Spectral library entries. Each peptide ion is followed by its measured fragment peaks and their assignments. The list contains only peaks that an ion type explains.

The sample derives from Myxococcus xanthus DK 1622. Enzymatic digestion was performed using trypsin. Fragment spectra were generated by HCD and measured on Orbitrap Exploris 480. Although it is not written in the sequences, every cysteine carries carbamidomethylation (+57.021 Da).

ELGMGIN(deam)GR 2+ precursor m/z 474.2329
282.146 4 b3-H2O+
300.156 11 b3+
324.660 3 y6++
330.140 3 y3-NH3+
347.168 24 y3+
413.186 3 b4-H2O+
460.251 11 y4+
470.209 7 b5-H2O+
500.249 3 y5-NH3+
517.273 100 y5+
648.315 14 y6+
705.336 85 y7+
818.420 3 y8+
Certainty: 0.90

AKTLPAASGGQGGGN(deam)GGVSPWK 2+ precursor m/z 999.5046
283.176 6 b3-H2O+
284.138 8 int. PW
301.188 13 b3+
333.193 4 y2+
343.232 3 int. KTL
353.218 7 int. LPAA
386.278 10 a4+
396.263 13 b4-H2O+
397.249 6 b4-NH3+
412.238 2 y3-H2O+
414.272 33 b4+
430.246 36 y3+
517.276 21 y4+
564.353 2 b6-H2O+
582.360 5 b6+
635.388 5 b7-H2O+
653.403 12 b7+
673.367 3 y6+
730.388 46 y7+
740.438 7 b8+
783.866 3 y18-H2O++
784.372 4 y18-NH3++
792.875 52 y18++
797.450 3 b9+
845.419 7 y8+
849.416 11 y19++
849.915 13 y19++ isotope
854.476 3 b10+
902.434 4 y9+
959.457 5 y10+
990.502 18 prec-H2O++
990.995 24 prec-NH3++
1016.481 13 y11+
1153.597 4 b14+
1201.568 6 y13+
1258.577 17 y14+
1268.629 26 b15+
1345.618 25 y15+
1416.659 13 y16+
1481.728 7 b18+
1487.695 5 y17+
1488.708 6 y17+ isotope
1550.753 3 b19-H2O+
1568.760 15 b19+
1584.742 100 y18+
1697.830 6 y19+
1798.883 4 y20+
Certainty: 0.99

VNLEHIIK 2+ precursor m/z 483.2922
251.151 15 int. HI
260.197 24 y2+
267.109 11 int. EH
327.203 8 b3+
362.183 5 int. LEH-H2O
364.236 6 int. HII
373.282 12 y3+
376.738 11 y6++
380.193 41 int. LEH
425.246 10 y7-NH3++
433.759 43 y7++
474.781 22 prec-NH3++
493.277 31 int. LEHI
510.341 37 y4+
565.312 5 a5+
576.273 6 b5-NH3+
593.305 17 b5+
639.384 55 y5+
678.391 5 a6+
689.363 10 b6-NH3+
706.390 22 b6+
752.467 100 y6+
802.450 4 b7-NH3+
819.474 11 b7+
849.487 16 y7-NH3+
866.510 95 y7+
Certainty: 0.99

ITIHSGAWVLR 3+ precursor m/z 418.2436
251.151 14 int. IH
271.176 4 y2-NH3+
278.665 11 y4-NH3++
287.182 3 y4++
288.204 33 y2+
305.170 3 b6++
334.188 5 int. TIH-H2O
338.182 3 int. IHS
352.198 21 int. TIH
353.155 3 int. HSGA
387.271 37 y3+
454.248 38 y8-H2O++
463.253 100 y8++
510.791 9 y9-H2O++
519.797 11 y9++
561.311 10 y10-H2O++
570.319 39 y10++
573.350 20 y4+
609.340 14 b6+
644.387 7 y5+
652.375 4 a7+
662.362 3 b7-H2O+
680.371 10 b7+
701.409 29 y6+
770.431 4 y7-H2O+
788.441 70 y7+
866.446 4 b8+
925.502 28 y8+
Certainty: 0.99